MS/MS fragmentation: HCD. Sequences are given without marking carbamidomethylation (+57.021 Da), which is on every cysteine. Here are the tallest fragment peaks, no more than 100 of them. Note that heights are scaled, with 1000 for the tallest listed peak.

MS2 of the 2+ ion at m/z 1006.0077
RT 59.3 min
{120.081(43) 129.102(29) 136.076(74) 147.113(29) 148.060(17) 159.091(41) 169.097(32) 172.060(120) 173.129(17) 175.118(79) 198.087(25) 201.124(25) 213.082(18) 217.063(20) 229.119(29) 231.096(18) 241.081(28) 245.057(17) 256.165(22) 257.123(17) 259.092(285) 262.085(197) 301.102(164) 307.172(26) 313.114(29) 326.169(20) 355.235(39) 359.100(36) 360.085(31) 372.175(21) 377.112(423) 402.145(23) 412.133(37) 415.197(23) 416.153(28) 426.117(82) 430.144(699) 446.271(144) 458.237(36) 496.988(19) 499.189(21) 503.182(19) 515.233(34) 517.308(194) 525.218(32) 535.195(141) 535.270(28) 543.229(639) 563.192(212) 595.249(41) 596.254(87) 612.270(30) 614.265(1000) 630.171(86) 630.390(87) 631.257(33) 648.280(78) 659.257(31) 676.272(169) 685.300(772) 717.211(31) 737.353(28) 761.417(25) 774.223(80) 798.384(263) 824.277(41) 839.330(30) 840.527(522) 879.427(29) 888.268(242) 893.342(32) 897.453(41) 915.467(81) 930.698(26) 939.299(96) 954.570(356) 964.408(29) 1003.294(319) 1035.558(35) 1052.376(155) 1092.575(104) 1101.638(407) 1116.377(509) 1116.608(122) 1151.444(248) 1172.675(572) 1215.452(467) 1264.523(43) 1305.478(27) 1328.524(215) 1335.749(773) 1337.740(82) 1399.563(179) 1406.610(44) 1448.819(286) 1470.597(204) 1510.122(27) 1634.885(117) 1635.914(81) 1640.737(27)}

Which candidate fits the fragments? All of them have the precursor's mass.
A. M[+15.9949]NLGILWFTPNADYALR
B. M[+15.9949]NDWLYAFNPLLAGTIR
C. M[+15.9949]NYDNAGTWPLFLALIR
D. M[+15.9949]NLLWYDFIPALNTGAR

Chosen: B (M[+15.9949]NDWLYAFNPLLAGTIR).

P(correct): 99%
Explained peaks: 120.081 F immonium, 136.076 Y immonium, 159.091 W immonium, 175.118 y1, 198.087 b2-CH4SO, 245.057 b2-NH3, 262.085 b2, 313.114 b3-CH4SO, 355.235 internal LLAG, 359.100 b3-H2O, 360.085 b3-NH3, 377.112 b3, 415.197 internal DWL, 416.153 internal NDW, 446.271 y4, 499.189 b4-CH4SO, 517.308 y5, 535.195 a4, 563.192 b4, 630.390 y6, 648.280 a5, 676.272 b5, 839.330 b6, 840.527 y8, 893.342 b7-NH3, 954.570 y9, 1101.638 y10, 1172.675 y11, 1335.749 y12, 1448.819 y13